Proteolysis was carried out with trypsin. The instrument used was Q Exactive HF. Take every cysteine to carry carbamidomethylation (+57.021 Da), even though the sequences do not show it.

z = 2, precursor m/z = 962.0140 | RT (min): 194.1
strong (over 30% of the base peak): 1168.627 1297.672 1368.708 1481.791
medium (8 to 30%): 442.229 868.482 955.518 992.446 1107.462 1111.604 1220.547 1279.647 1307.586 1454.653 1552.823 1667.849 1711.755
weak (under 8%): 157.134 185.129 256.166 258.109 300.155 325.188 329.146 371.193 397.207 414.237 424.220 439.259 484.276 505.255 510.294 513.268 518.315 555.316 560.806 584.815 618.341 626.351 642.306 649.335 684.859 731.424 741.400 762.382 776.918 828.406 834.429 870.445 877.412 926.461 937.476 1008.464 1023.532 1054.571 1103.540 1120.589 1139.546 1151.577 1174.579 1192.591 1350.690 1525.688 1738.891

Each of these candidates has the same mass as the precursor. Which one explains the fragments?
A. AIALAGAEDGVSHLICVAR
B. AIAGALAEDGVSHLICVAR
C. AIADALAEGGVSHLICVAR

The answer is C.

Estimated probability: 99%
Marked peaks:
505.26 → y4
618.34 → y5 +I
731.42 → y6 +L
868.48 → y7 +H
955.52 → y8 +S
1111.60 → y10 +GV
1168.63 → y11 +G
584.82 → y11^2
1297.67 → y12 +E
649.34 → y12^2
1368.71 → y13 +A
684.86 → y13^2
1481.79 → y14 +L
741.40 → y14^2
1552.82 → y15 +A
776.92 → y15^2
1667.85 → y16 +D
834.43 → y16^2
1738.89 → y17 +A
185.13 → b2 +AI
256.17 → b3 +A
371.19 → b4 +D
442.23 → b5 +A
555.32 → b6 +L
626.35 → b7 +A
1192.59 → b13
1279.65 → y12-18
1350.69 → y13-18
424.22 → b5-18
1174.58 → b13-18
157.13 → a2
414.24 → a5
258.11 → ADA internal
300.16 → IAD internal